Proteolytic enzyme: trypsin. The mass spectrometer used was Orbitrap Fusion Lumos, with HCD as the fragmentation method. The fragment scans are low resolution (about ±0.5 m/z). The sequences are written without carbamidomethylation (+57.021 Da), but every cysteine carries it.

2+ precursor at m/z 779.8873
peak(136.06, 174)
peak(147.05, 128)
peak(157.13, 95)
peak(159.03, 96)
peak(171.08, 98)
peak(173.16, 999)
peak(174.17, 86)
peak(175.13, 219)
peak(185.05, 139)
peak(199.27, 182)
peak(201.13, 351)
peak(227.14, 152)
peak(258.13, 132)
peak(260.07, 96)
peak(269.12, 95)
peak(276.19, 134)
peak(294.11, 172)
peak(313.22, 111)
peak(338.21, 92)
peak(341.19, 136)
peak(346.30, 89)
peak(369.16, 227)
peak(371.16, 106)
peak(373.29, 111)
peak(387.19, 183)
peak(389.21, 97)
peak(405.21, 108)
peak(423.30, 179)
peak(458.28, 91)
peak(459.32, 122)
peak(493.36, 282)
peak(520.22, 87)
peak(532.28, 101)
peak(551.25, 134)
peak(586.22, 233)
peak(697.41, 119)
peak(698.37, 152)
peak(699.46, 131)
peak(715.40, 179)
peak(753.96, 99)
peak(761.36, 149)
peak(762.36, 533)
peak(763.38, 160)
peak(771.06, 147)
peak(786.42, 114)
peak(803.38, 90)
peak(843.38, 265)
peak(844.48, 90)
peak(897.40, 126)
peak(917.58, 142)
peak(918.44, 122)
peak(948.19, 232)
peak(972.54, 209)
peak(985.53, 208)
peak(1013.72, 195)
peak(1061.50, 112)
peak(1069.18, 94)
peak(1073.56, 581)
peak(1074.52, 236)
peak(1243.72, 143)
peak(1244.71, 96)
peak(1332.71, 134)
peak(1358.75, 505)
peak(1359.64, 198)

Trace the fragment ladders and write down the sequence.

With m/z 779.8873 and charge 2+, the precursor has a neutral mass of 1557.760 Da.

y series, reading in from the C-terminus, initial value water plus a proton (19.018):
y1 147.05: +128.03 = K/Q
y2 294.11: +147.06 = F
y3 423.30: +129.19 = E
y4 586.22: +162.92 = Y
y6 786.42: +200.20 = a gap, perhaps A + E, or L/I + S, or T + V
y7 843.38: +56.96 = G
y8 972.54: +129.16 = E
y9 1073.56: +101.02 = T
y11 1243.72: +170.16 = a gap, perhaps A + V, or G + L/I
y12 1358.75: +115.03 = D
Final y -> MH+: 200.02 = a gap, perhaps A + E, or L/I + S, or T + V

The b-ion series, read from the N-terminus, with a start of 1.007 (one proton):
b2 201.13: +200.12 = a gap, perhaps A + E, or L/I + S, or T + V
b4 373.29: +172.16 = a gap, perhaps A + T, or D + G

From b 373.29, y 1243.72 and the neutral mass: 57.24 = G
From b 373.29, y 1073.56 and the neutral mass: 112.92 = L/I

What the steps support is [200.12 Da]DGLTEG[200.20 Da]YEF(K/Q); they leave the rest open. Each L may be isoleucine.

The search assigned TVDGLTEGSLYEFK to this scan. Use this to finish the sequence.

The gap of 200.12 is TV, calculated 200.116.
The gap of 200.20 is SL, calculated 200.116.
Total: 1557.756 Da calculated, 1557.760 Da from the precursor.

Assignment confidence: 99%
Ion assignments: Imm-Y at 136.06 | y1 at 147.05 | a2 at 173.16 | b2 at 201.13 | y2-H2O at 276.19 | y2 at 294.11 | b4 at 373.29 | y3-H2O at 405.21 | y3 at 423.30 | a5 at 458.28 | y4 at 586.22 | b7-H2O at 698.37 | parent-H2O^2 at 771.06 | y6 at 786.42 | y7 at 843.38 | y7 isotope at 844.48 | y8 at 972.54 | y9 at 1073.56 | y9 isotope at 1074.52 | y11 at 1243.72 | y11 isotope at 1244.71 | y12 at 1358.75 | y12 isotope at 1359.64